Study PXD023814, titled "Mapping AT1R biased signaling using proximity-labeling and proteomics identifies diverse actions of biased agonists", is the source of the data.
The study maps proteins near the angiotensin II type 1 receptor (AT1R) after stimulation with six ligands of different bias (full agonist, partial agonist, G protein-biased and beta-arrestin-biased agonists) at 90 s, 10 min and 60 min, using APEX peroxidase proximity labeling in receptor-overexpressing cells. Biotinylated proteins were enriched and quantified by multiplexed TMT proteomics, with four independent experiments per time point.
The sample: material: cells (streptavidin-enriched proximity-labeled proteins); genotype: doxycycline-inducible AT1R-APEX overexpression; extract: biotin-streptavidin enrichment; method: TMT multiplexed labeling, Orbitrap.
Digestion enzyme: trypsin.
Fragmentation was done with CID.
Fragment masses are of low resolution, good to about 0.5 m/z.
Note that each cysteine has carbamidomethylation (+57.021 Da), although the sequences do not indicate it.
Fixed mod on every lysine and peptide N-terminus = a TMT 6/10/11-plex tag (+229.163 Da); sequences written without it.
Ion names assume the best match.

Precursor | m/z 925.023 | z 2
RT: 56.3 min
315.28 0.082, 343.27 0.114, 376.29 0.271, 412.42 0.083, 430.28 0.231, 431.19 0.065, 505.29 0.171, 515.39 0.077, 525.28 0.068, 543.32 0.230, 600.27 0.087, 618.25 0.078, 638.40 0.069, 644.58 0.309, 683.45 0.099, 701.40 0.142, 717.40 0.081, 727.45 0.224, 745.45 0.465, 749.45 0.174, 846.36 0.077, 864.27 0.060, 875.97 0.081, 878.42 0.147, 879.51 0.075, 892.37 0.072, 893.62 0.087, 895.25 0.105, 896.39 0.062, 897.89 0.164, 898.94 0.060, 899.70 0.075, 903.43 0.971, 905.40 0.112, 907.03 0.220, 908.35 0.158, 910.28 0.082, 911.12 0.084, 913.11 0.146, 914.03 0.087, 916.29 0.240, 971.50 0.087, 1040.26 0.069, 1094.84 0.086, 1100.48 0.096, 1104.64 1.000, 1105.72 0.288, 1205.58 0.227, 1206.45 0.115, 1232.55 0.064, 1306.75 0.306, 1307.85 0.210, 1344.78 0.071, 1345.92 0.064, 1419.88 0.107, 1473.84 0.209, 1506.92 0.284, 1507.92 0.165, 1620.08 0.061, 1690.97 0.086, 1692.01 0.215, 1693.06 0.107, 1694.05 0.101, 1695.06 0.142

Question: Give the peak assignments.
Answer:
- 376.29: y1
- 505.29: y2
- 618.25: y3
- 749.45: y4
- 878.42: y5
- 1104.64: y7
- 1205.58: y8
- 1306.75: y9
- 1419.88: y10
- 1506.92: y11
- 343.27: b1
- 430.28: b2
- 543.32: b3
- 644.58: b4
- 745.45: b5
- 971.50: b7
- 1100.48: b8
- 1344.78: b10
- 1473.84: b11
- 412.42: b2-H2O
- 525.28: b3-H2O
- 727.45: b5-H2O
- 315.28: a1
- 515.39: a3
- 717.40: a5
- 916.29: precursor-H2O²⁺
- 431.19: b2 13C
- 879.51: y5 13C
- 1105.72: y7 13C
- 1206.45: y8 13C
- 1307.85: y9 13C
- 1345.92: b10 13C
- 1507.92: y11 13C

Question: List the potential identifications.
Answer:
1. LSITTPEEMIEK: 99%

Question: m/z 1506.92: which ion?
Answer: At m/z 1506.92 the ion is y11, which denotes the last 11 residues (SITTPEEMIEK), charge 1+.

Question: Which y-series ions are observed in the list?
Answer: y1, y2, y3, y4, y5, y7, y8, y9, y10 and y11.

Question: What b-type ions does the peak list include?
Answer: b1, b2, b3, b4, b5, b7, b8, b10 and b11.